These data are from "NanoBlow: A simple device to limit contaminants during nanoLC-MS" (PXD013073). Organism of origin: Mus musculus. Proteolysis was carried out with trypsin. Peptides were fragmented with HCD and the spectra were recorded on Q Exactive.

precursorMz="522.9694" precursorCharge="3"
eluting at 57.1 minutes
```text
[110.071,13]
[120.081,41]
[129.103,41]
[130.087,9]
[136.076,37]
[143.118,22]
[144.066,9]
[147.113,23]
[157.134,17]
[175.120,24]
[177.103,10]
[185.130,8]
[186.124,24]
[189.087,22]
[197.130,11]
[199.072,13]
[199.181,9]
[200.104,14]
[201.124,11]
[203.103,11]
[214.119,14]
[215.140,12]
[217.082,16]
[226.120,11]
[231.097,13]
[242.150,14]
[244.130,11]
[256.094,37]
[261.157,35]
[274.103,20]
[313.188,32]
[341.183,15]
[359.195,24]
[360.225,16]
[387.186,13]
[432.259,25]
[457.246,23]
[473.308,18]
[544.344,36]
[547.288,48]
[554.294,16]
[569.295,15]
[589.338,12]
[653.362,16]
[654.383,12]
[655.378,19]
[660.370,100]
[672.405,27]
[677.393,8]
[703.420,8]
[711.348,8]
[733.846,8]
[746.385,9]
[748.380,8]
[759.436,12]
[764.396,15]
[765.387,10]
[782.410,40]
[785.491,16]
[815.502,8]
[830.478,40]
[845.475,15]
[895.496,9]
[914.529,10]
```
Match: NVKDPVEIQALVNK
Posterior probability: 99%
Modified residues: none
Chemical formula: C69H119N19O22
Monoisotopic mass: 1565.8777 Da
Precursor error: +5.5 ppm
Matched intensity: 39%
Bond coverage: 11 of 13
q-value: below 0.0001
Protein: LYR motif-containing protein 4 (Lyrm4, Q8K215)
Measured neutral mass: 1565.886 Da
Residues the ladder does not order: N1-V2, K3-D4
Peaks accounted for: y1-H2O+ at 129.103, y1-NH3+ at 130.087, y1+ at 147.113, a2+ at 186.124, b2+ at 214.119, y2-NH3+ at 244.130, y2+ at 261.157, int. IQA at 313.188, int. KDP at 341.183, y3+ at 360.225, b4+ at 457.246, y4+ at 473.308, y5+ at 544.344, b5+ at 554.294, b6+ at 653.362, y6-NH3+ at 655.378, y6+ at 672.405, y12++ at 677.393, b7-H2O+ at 764.396, b7-NH3+ at 765.387, b7+ at 782.410, y7+ at 785.491, b8+ at 895.496, y8+ at 914.529